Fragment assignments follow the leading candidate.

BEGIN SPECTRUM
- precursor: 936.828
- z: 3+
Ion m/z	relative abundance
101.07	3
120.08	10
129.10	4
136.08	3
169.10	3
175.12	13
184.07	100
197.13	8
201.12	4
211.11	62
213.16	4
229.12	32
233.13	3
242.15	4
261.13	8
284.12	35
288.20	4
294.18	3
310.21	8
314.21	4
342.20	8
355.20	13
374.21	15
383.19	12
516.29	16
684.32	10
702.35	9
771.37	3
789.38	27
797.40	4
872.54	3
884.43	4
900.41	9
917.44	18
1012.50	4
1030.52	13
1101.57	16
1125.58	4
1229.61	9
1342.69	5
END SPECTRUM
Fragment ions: 175.12 y1+, 288.20 y2+, 516.29 y4+, 702.35 y6+, 789.38 y7+, 917.44 y8+, 1030.52 y9+, 1101.57 y10+, 1229.61 y11+, 1342.69 y12+, 229.12 b2+, 342.20 b3+, 771.37 y7-H2O+, 900.41 y8-NH3+, 1012.50 y9-H2O+, 211.11 b2-H2O+, 201.12 a2+, 314.21 a3+, 169.10 int. PA, 213.16 int. VL, 242.15 int. QL, 284.12 int. PAD, 310.21 int. VLP, 383.19 int. PADV, 101.07 imm. Q
Ranking:
#1 (ac)-SVLPADVTAELSQLLQALQSADNNIR: 90%
Share of listed intensity explained: 63% | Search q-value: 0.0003 | Protein: Importin subunit beta-3 (NCU02357, Q7S4W9) | Protein positions: 2-27 | Neutral mass: 2807.462 Da | Residues whose order the peaks leave open: S1-V2, P4-L14, A21-D22

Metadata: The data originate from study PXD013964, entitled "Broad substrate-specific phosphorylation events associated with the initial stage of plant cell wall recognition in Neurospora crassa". Organism of origin: Neurospora crassa. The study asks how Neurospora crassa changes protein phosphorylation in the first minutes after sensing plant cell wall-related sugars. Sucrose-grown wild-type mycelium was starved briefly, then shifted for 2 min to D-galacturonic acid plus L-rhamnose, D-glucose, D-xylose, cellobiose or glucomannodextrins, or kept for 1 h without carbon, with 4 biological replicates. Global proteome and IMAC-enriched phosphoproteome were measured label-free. Experimental condition: strain: FGSC 2489; genotype: wild type; medium: Vogel's salts, pre-grown on 2% sucrose; treatment: D-galacturonic acid + L-rhamnose; dose: 1 mM each; time: 2 minute. The digestion used trypsin. Data acquired on Q Exactive.